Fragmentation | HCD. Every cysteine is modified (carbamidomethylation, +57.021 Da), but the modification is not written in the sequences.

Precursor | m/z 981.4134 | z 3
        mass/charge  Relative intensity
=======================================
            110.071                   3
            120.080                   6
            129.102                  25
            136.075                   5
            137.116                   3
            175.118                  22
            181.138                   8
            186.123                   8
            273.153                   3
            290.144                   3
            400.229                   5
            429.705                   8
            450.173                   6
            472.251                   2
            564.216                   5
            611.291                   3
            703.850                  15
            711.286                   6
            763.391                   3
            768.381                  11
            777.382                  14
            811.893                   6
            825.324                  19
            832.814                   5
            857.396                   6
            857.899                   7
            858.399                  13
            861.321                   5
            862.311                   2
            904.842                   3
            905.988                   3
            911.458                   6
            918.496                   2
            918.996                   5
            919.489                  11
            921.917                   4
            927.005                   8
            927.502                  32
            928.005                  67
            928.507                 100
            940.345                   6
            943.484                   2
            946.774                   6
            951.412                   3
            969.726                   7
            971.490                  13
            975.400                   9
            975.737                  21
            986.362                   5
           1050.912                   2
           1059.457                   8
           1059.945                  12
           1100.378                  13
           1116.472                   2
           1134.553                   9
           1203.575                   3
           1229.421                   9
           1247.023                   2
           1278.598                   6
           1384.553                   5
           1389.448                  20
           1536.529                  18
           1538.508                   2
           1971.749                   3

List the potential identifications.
{"KRDNTNEIYSGKFCECDNFNCDR": "99%"}

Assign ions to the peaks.
175.12 is y1, 975.74 is precursor-NH3 3+, 1389.45 is y10, 825.32 is y6, 1536.53 is y11, 703.85 is b12 2+, 777.38 is b13 2+, 971.49 is b8, 1100.38 is y8, 858.40 is b7, 768.38 is b13-H2O 2+, 975.40 is precursor-H2O 3+, 1229.42 is y9, 1134.55 is b9, 1059.46 is b17 2+, 186.12 is internal-GK, 429.71 is b7 2+, 857.90 is b14 2+ 13C, 711.29 is y5, 120.08 is F immonium, 857.40 is b14 2+, 450.17 is y3, 1278.60 is b11, 940.35 is y7, 564.22 is y4, 136.08 is Y immonium, 861.32 is y13 2+, 986.36 is y15 2+, 400.23 is b3, 1384.55 is b22 2+, 832.81 is y12 2+, 921.92 is b15 2+, 273.15 is internal-SGK, 290.14 is y2, 904.84 is y14 2+, 1971.75 is y15, 611.29 is b10 2+, 1203.58 is b10-H2O, 943.48 is a8, 1247.02 is b20 2+, 1116.47 is b18 2+

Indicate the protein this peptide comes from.
Integrin beta-1 (ITGB1, P05556), residues 540 to 562.

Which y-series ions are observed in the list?
y1, y2, y3, y4, y5, y6, y7, y8, y9, y10, y11, y12, y13, y14 and y15.